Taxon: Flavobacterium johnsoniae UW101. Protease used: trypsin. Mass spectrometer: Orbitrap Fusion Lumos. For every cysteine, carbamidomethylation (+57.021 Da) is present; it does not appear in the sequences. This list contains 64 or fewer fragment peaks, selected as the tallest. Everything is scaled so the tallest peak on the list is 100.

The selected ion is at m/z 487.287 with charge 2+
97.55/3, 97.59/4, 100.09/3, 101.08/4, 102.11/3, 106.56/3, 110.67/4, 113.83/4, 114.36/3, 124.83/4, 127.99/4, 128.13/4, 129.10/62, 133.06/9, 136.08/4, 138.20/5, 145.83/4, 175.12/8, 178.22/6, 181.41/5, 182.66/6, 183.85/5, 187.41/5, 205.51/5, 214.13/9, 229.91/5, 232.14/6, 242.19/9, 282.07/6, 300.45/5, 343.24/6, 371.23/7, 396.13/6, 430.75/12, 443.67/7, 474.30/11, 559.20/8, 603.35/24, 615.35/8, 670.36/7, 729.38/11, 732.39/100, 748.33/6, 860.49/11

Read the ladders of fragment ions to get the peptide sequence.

With a charge of 2+, the precursor at m/z 487.287 amounts to 972.559 Da as a neutral molecule.

y ladder from the C-terminus, baseline water + proton = 19.018:
y1 175.12: +156.10 = R
y ion 474.30: +299.18 = a mass that would fit L/I + W
y ion 603.35: +129.05 = E
y ion 732.39: +129.04 = E
y ion 860.49: +128.10 = K
Subtract the last y ion from the whole peptide (MH+): 113.08 = L/I

From a start of one proton (1.007), the b ions read from the N-terminal end:
b2 242.19: +241.18 = a mass that would fit K + L/I
b3 371.23: +129.04 = E

Result: LKEE[299.18]R, incomplete where a mass is shown. Read L as L or I.

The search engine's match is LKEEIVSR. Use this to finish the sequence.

Gap 299.18 -> IVS (299.185)
The peptide's calculated mass is 972.560 Da.

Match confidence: confident
Fragment ions: y1 at 175.12, b2 at 242.19, b3 at 371.23, y7²⁺ at 430.75, y4 at 474.30, y5 at 603.35, y6 at 732.39, y7 at 860.49